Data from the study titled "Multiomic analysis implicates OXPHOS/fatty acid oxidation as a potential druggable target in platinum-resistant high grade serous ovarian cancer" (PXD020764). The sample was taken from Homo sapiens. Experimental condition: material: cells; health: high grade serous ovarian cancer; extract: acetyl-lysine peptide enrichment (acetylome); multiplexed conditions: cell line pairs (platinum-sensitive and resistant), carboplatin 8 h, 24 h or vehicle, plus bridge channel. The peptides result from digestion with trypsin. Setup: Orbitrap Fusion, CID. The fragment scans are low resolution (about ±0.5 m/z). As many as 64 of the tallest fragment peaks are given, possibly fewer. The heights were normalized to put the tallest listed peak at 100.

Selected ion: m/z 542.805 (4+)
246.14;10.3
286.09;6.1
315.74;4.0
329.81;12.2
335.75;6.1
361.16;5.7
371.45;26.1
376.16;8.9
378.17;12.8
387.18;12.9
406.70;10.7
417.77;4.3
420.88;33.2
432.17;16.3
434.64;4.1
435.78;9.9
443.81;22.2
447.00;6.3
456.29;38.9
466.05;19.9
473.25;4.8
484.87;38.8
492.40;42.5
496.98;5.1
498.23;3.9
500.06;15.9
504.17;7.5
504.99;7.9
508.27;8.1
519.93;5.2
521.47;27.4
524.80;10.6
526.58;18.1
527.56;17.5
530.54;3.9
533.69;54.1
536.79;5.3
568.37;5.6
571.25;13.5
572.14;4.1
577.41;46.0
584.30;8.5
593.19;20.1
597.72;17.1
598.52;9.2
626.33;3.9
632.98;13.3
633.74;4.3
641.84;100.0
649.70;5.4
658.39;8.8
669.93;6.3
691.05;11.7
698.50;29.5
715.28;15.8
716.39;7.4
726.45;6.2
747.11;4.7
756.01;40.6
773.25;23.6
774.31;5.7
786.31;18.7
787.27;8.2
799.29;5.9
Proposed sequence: [TMT6plex]-AAQASDLEK[Acetyl]IHLDEK[TMT6plex]
Estimated probability: 99%
Modified residues: a TMT 6/10/11-plex tag on the N-terminus, acetylation on K9 and a TMT 6/10/11-plex tag on K15 | Chemical formula: C89[13C]8H160N22[15N]2O31 | Theoretical neutral mass: 2167.1890 Da | Bonds covered: 9 of 14 | Protein match: Transaldolase (TALDO1, P37837) | Position in protein: 278-292 | Observed mass: 2167.191 Da | Stretches of unproven order: A1-Q3, H11-E14
Fragment annotation: 376.16 = y1, 435.78 = y5²⁺, 443.81 = b7²⁺, 466.05 = y9³⁺, 492.40 = y6²⁺, 500.06 = b3, 508.27 = b8²⁺, 571.25 = b4, 572.14 = b4 iso1, 577.41 = y7²⁺, 593.19 = b9²⁺, 641.84 = y8²⁺, 649.70 = b10²⁺, 658.39 = b5, 698.50 = y9²⁺, 715.28 = y4-H2O, 756.01 = y10²⁺, 773.25 = b6, 774.31 = b6 iso1, 799.29 = y11²⁺